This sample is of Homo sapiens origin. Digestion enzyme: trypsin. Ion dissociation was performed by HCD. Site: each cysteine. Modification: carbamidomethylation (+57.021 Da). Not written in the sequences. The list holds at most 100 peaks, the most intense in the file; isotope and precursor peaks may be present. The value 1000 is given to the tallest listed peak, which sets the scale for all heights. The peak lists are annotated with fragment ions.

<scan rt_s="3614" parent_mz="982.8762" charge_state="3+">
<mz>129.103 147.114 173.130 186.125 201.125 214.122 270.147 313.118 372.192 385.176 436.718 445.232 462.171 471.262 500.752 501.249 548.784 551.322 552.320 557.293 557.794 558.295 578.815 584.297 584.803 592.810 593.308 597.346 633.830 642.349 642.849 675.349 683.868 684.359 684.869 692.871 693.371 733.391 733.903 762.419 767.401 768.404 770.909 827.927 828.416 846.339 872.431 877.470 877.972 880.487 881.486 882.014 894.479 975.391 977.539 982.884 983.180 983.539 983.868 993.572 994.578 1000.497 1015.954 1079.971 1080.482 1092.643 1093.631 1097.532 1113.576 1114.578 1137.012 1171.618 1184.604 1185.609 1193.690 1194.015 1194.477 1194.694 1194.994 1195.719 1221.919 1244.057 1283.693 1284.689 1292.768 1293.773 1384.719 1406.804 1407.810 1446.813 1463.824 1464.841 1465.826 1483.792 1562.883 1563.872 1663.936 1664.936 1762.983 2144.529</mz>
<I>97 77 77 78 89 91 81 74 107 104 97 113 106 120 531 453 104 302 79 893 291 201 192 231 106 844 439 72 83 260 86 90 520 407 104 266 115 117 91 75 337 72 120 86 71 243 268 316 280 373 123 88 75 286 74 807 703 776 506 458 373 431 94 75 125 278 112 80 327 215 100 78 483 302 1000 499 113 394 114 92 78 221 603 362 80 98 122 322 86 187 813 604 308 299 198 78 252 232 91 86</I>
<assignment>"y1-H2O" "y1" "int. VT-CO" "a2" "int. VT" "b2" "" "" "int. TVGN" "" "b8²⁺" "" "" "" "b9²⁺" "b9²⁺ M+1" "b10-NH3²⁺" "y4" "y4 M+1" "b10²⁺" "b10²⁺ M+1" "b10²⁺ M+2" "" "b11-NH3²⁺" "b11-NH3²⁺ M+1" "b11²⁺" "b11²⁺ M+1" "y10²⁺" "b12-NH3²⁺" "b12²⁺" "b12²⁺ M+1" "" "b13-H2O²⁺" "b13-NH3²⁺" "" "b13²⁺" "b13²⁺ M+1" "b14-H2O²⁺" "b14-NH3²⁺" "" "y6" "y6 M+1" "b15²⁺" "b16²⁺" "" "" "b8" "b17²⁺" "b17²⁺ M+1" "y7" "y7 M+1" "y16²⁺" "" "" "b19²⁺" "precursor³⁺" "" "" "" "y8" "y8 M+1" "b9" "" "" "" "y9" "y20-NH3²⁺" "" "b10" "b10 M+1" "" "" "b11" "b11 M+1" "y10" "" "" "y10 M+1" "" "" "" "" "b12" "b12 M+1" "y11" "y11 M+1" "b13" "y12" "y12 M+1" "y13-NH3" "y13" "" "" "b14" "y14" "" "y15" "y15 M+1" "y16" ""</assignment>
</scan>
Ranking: {"NVDRSTAQQLAVTVGNVTVIITDFKEK": "99%"}
Mods: none | Elemental formula: C128H216N36O43 | Monoisotopic mass: 2945.5822 Da | Intensity explained: 74% | Cleavages seen: 17 of 26 | Protein match: RING1 and YY1-binding protein (RYBP, Q8N488) | Protein positions: 150-176 | Taxon: Homo sapiens | Neutral mass: 2945.607 Da | Stretches of unproven order: N1-V2, D3-Q8, T22-D23, F24-E26